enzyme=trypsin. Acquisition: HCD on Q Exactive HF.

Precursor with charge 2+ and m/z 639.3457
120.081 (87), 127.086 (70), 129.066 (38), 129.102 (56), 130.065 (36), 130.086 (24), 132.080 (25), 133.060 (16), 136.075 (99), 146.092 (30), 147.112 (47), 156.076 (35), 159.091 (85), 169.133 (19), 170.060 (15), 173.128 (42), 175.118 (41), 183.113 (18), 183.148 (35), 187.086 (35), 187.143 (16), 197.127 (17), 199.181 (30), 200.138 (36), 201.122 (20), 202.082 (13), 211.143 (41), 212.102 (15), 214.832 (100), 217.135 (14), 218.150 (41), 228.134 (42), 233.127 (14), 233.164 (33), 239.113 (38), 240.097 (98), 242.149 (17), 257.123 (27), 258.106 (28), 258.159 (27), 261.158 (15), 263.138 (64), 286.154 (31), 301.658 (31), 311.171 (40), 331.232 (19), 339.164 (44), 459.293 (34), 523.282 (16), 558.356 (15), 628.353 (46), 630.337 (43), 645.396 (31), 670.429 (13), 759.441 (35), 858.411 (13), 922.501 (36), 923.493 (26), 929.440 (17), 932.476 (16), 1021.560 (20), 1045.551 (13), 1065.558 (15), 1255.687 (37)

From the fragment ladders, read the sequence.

Neutral precursor mass: 1276.677 Da, from m/z 639.3457 at charge 2+.

The y ladder begins at 19.018 (water plus a proton) and is read from the C-terminus:
y1 147.112: +128.094 = K
y2 218.150: +71.038 = A
y3 331.232: +113.082 = L/I
y? 459.293: +128.061 = perhaps Q, or A + G (order unknown)
y? 558.356: +99.063 = V
y? 645.396: +87.040 = S
y? 759.441: +114.045 = N
y? 922.501: +163.060 = Y
y? 1021.560: +99.059 = V
Gap between the last y ion and the whole peptide (MH+): 256.12 = tentatively Q + Q

Together the steps give [256.12 Da]VYNSV[128.061 Da]LAK, with each open stretch written as its mass. L is written for L/I.

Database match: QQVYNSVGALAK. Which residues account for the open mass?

256.12 Da is QQ, whose residues add up to 256.117.
128.061 Da is GA, whose residues add up to 128.059.
Calculated mass 1276.678 Da; observed 1276.677 Da.

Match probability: 99%
Matched peaks:
- y1, 147.11
- y2, 218.15
- y3, 331.23
- y5, 459.29
- y6, 558.36
- y7, 645.40
- y8, 759.44
- y9, 922.50
- y10, 1021.56
- b2, 257.12
- y1-18, 129.10
- y1-17, 130.09
- y2-18, 200.14
- y2-17, 201.12
- b2-18, 239.11
- b2-17, 240.10
- b3-17, 339.16
- b8-18, 858.41
- b9-18, 929.44
- p-18(2+), 630.34
- internal VGA, 228.13
- internal GAL, 242.15
- imm Y, 136.08